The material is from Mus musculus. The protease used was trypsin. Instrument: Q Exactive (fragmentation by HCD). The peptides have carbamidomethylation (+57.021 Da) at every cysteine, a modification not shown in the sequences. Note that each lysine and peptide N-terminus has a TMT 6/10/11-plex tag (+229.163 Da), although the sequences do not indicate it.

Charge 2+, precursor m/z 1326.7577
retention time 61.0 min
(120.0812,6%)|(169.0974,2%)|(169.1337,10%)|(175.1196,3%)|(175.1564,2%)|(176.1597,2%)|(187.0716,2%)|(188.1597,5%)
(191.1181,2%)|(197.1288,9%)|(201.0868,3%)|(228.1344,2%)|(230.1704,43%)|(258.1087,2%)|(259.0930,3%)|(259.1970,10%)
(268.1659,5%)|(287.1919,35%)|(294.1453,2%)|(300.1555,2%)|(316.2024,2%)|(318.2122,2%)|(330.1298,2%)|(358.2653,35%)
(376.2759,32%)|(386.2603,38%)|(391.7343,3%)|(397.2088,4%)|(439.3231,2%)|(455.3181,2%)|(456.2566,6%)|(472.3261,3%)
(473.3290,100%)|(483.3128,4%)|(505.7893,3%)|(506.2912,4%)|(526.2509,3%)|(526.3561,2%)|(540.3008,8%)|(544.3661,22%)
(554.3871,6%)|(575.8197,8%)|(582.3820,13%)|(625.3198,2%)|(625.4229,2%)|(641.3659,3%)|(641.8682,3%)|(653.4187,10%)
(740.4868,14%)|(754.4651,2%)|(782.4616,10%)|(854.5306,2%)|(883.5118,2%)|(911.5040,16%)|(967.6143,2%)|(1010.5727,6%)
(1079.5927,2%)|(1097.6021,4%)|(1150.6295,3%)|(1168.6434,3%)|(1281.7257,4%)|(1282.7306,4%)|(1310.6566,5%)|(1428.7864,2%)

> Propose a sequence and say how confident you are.
GVPVAEEVSALFAGELNPVAPK
Confidence: very high, 99%
Next best: none found

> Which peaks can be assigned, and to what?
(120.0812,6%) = immonium F|(169.0974,2%) = internal AP|(169.1337,10%) = internal VP-CO|(175.1196,3%) = none|(175.1564,2%) = none|(176.1597,2%) = none|(187.0716,2%) = internal GE|(188.1597,5%) = none
(191.1181,2%) = none|(197.1288,9%) = internal VP|(201.0868,3%) = internal AE|(228.1344,2%) = internal LN|(230.1704,43%) = intact tag|(258.1087,2%) = internal AGE|(259.0930,3%) = internal EE|(259.1970,10%) = a1
(268.1659,5%) = internal PVA|(287.1919,35%) = b1|(294.1453,2%) = none|(300.1555,2%) = internal VAE|(316.2024,2%) = none|(318.2122,2%) = none|(330.1298,2%) = internal AEE|(358.2653,35%) = a2
(376.2759,32%) = y1|(386.2603,38%) = b2|(391.7343,3%) = none|(397.2088,4%) = internal PVAE|(439.3231,2%) = none|(455.3181,2%) = a3|(456.2566,6%) = none|(472.3261,3%) = none
(473.3290,100%) = y2|(483.3128,4%) = b3|(505.7893,3%) = none|(506.2912,4%) = none|(526.2509,3%) = internal PVAEE|(526.3561,2%) = y3-H2O|(540.3008,8%) = none|(544.3661,22%) = y3
(554.3871,6%) = a4|(575.8197,8%) = none|(582.3820,13%) = b4|(625.3198,2%) = internal PVAEEV|(625.4229,2%) = y4-H2O|(641.3659,3%) = none|(641.8682,3%) = none|(653.4187,10%) = b5
(740.4868,14%) = y5|(754.4651,2%) = a6|(782.4616,10%) = b6|(854.5306,2%) = y6|(883.5118,2%) = a7|(911.5040,16%) = b7|(967.6143,2%) = y7|(1010.5727,6%) = b8
(1079.5927,2%) = b9-H2O|(1097.6021,4%) = b9|(1150.6295,3%) = b10-H2O|(1168.6434,3%) = b10|(1281.7257,4%) = b11|(1282.7306,4%) = b11 isotope|(1310.6566,5%) = none|(1428.7864,2%) = b12

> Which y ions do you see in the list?
y1, y2, y3, y5, y6 and y7.

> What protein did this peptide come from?
AP-3 complex subunit delta-1 (Ap3d1, O54774), residues 589 to 610.